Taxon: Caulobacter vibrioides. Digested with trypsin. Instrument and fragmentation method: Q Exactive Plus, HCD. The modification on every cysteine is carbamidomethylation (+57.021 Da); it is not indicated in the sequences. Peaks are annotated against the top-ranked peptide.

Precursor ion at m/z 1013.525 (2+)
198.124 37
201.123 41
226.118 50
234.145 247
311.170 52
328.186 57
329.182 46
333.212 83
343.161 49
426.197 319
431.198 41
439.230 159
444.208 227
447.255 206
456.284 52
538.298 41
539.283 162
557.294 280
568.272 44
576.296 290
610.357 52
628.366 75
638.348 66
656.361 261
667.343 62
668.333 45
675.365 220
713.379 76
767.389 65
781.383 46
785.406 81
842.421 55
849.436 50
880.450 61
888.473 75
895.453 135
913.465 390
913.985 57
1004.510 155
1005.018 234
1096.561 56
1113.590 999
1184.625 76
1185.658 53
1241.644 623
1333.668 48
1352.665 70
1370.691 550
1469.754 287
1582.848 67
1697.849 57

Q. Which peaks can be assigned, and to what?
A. 234.145 y2+ | 333.212 y3+ | 447.255 y4+ | 576.296 y5+ | 675.365 y6+ | 888.473 y8+ | 1113.590 y10+ | 1184.625 y11+ | 1241.644 y12+ | 1370.691 y13+ | 1469.754 y14+ | 1582.848 y15+ | 1697.849 y16+ | 849.436 y16++ | 329.182 b3+ | 444.208 b4+ | 557.294 b5+ | 656.361 b6+ | 785.406 b7+ | 842.421 b8+ | 913.465 b9+ | 1096.561 y10-NH3+ | 1352.665 y13-H2O+ | 311.170 b3-H2O+ | 426.197 b4-H2O+ | 539.283 b5-H2O+ | 638.348 b6-H2O+ | 767.389 b7-H2O+ | 895.453 b9-H2O+ | 1333.668 b13-H2O+ | 667.343 b13-H2O++ | 628.366 a6+ | 1004.510 parent-H2O++ | 1005.018 parent-NH3++ | 198.124 internal PQ-CO | 226.118 internal PQ | 328.186 internal DLV | 343.161 internal VEN | 439.230 internal PQNV | 456.284 internal KDLV | 538.298 internal PQNVV

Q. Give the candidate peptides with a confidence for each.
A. EAKDLVEGAPQNVVENVSK (0.99)

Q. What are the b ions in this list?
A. b3, b4, b5, b6, b7, b8 and b9.